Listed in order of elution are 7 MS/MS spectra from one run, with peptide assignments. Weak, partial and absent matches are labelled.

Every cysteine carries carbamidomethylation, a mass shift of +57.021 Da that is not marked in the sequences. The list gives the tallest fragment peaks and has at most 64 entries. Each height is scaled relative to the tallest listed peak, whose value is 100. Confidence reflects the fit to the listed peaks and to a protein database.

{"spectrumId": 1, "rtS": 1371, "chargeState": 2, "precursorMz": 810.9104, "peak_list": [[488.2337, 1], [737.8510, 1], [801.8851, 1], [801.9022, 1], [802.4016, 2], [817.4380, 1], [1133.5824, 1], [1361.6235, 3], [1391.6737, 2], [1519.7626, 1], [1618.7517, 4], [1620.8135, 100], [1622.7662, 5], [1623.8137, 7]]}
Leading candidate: TKEESTQNSLENIK
ID confidence: 90%
Monoisotopic mass: 1619.8002 Da | Species: Chryseobacterium nematophagum | Peptide ends: one end was not made by the enzyme
What each peak is:
- b4, 488.2337
- b13^2, 737.8510
- parent-H2O^2, 801.9022
- parent-NH3^2, 802.4016
- y7, 817.4380
- y10, 1133.5824
- b12, 1361.6235
- y12, 1391.6737
- y13, 1519.7626
- parent, 1620.8135

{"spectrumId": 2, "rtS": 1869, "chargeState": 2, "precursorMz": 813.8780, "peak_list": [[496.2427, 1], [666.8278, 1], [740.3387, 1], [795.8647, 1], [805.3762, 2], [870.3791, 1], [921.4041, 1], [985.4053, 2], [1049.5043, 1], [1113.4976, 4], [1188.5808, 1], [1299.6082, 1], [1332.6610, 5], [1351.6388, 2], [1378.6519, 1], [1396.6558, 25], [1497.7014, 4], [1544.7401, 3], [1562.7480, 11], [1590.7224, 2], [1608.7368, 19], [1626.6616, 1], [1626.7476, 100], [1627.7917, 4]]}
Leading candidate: ETPSVKDEM(ox)NGTFR
ID confidence: 90%
Monoisotopic mass: 1625.7355 Da | Peptide ends: one end was not made by the enzyme
What each peak is:
- b5-H2O, 496.2427
- y7, 870.3791
- y8-CH4SO, 921.4041
- y8, 985.4053
- y9-CH4SO, 1049.5043
- y9, 1113.4976
- y11, 1299.6082
- y12-CH4SO, 1332.6610
- y12-H2O, 1378.6519
- y12, 1396.6558
- y13, 1497.7014
- parent, 1626.7476

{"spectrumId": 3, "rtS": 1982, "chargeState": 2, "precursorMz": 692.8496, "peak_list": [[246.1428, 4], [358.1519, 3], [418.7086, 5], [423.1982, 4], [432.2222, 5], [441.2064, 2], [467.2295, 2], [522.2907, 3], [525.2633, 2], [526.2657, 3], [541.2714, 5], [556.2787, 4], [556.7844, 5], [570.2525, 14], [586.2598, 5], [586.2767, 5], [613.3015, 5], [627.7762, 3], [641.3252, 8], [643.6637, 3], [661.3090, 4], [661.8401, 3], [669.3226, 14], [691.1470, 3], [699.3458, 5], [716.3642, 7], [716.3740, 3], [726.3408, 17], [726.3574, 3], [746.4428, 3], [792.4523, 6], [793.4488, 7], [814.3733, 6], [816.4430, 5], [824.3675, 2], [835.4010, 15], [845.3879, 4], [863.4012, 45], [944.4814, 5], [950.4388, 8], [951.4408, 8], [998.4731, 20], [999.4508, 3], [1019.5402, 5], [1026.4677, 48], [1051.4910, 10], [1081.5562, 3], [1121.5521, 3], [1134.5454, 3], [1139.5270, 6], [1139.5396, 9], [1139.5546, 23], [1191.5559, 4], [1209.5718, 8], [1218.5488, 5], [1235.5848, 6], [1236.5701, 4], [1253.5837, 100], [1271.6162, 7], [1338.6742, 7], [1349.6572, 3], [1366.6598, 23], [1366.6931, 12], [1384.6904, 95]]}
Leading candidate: TTTHEVGHYLNL
ID confidence: 99%
Monoisotopic mass: 1383.6783 Da | Peptide ends: one end was not made by the enzyme
What each peak is:
- y2, 246.1428
- int. GHY, 358.1519
- b4-H2O, 423.1982
- b4, 441.2064
- y4, 522.2907
- y9^2, 541.2714
- b5, 570.2525
- a6, 641.3252
- b6, 669.3226
- y6-NH3, 699.3458
- y6, 716.3740
- b7, 726.3408
- a8, 835.4010
- b8-H2O, 845.3879
- b8, 863.4012
- y8, 944.4814
- a9, 998.4731
- b9, 1026.4677
- y9, 1081.5562
- b10-H2O, 1121.5521
- b10, 1139.5546
- b11-H2O, 1235.5848
- b11-NH3, 1236.5701
- b11, 1253.5837
- parent, 1384.6904

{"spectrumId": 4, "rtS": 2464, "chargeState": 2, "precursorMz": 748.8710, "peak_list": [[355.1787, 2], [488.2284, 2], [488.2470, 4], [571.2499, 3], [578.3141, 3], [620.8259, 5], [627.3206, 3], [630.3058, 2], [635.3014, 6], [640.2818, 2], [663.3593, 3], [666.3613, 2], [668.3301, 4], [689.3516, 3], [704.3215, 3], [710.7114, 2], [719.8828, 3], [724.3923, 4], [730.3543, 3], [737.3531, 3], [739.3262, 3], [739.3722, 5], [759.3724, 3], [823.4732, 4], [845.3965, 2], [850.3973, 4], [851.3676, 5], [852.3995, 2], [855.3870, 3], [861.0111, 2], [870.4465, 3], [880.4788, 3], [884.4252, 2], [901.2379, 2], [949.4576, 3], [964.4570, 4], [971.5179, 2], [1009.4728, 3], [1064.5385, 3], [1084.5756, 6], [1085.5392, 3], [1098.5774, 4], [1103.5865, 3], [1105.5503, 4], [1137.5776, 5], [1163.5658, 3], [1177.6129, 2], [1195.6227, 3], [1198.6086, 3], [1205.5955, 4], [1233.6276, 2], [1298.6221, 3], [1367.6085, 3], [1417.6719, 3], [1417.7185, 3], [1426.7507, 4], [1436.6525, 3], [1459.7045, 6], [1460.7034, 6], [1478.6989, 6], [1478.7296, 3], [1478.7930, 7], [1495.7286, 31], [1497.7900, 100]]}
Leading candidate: YQQLLSQ(deam)FPDEK
ID confidence: 70%
What each peak is:
- y4, 488.2284
- y5, 635.3014
- b7-NH3, 845.3965
- y7, 851.3676
- y8, 964.4570
- b8, 1009.4728
- y10, 1205.5955

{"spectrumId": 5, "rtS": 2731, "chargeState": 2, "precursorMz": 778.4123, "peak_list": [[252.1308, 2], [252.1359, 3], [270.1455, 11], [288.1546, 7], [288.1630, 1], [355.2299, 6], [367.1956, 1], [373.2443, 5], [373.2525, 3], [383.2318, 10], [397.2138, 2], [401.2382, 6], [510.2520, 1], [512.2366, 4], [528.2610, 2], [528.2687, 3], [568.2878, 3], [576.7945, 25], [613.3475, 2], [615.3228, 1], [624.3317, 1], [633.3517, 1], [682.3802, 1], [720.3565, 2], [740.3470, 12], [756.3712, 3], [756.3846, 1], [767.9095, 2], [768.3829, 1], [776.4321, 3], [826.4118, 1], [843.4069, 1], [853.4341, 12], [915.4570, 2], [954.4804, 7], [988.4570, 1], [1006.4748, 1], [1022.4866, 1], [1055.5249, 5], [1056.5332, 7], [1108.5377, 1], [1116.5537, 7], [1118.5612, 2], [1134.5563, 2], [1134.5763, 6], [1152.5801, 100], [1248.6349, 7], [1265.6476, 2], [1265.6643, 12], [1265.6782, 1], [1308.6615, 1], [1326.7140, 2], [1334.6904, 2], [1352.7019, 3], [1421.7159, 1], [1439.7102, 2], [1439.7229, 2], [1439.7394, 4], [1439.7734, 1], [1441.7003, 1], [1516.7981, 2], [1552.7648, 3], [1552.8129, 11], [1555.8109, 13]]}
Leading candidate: IEKQAAAIAGDNPEK via the M+1 peak
ID confidence: 45%
What each peak is:
- b6-NH3, 624.3317
- y8, 843.4069
- y11, 1056.5332
- y14, 1441.7003

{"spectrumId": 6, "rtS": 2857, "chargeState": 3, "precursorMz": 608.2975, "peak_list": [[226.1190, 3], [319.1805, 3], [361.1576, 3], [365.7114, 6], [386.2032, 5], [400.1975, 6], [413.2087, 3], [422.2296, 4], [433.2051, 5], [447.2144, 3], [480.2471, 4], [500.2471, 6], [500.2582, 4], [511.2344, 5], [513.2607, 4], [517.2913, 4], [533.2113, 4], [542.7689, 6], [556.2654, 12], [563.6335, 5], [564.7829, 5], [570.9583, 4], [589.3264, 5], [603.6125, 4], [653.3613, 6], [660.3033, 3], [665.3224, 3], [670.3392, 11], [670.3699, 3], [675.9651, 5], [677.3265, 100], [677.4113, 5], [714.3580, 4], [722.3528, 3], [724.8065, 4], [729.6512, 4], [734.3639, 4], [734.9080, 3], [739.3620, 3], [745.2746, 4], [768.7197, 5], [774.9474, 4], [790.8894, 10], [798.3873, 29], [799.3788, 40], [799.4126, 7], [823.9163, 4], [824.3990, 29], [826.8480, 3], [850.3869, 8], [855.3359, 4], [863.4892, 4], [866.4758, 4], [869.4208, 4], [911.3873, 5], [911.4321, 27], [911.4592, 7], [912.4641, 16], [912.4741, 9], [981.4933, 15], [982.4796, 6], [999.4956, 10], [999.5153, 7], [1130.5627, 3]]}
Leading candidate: DKPESLEISFPFN(deam)GNK
ID confidence: 70%
Other contenders: DKPESLEISFPFNGN(deam)K 15%
The doubt is over which residue is modified.
Species: Chryseobacterium nematophagum
What each peak is (top candidate):
- b2-H2O, 226.1190
- b7^2, 400.1975
- y4, 433.2051
- y8-H2O^2, 447.2144
- b9^2, 500.2582
- int. PESLE, 556.2654
- b10-H2O^2, 564.7829
- y6-NH3, 660.3033
- b6, 670.3392
- y6, 677.3265
- b7, 799.3788
- y7, 824.3990
- y8, 911.4321
- b8, 912.4641
- b9-H2O, 981.4933
- b9-NH3, 982.4796
- b9, 999.4956

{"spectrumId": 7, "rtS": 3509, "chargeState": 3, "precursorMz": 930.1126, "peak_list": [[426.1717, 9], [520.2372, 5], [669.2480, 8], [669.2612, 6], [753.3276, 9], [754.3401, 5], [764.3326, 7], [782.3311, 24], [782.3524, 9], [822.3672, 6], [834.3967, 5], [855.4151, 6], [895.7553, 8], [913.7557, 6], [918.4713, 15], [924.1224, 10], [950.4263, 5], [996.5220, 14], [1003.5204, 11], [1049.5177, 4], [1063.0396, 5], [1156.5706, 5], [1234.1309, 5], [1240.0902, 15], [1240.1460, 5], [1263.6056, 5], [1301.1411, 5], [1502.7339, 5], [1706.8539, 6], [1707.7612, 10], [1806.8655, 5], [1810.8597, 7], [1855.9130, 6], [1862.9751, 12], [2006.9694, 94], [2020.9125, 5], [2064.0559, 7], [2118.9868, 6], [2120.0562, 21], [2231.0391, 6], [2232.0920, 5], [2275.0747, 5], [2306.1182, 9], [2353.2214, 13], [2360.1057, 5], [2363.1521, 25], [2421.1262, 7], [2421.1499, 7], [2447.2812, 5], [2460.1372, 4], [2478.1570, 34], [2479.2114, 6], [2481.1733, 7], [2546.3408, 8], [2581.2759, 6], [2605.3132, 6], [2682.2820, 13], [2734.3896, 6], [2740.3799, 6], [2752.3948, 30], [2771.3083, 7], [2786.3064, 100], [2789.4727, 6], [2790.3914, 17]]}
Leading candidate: not identified

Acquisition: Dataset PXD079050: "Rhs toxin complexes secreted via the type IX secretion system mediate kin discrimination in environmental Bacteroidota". Sample origin: Chryseobacterium nematophagum. Recorded for this sample: material: culture supernatant (secreted proteins); genotype: wild type; time: overnight culture; extract: TCA precipitation. The sample was digested using trypsin. For these measurements the instrument was timsTOF HT.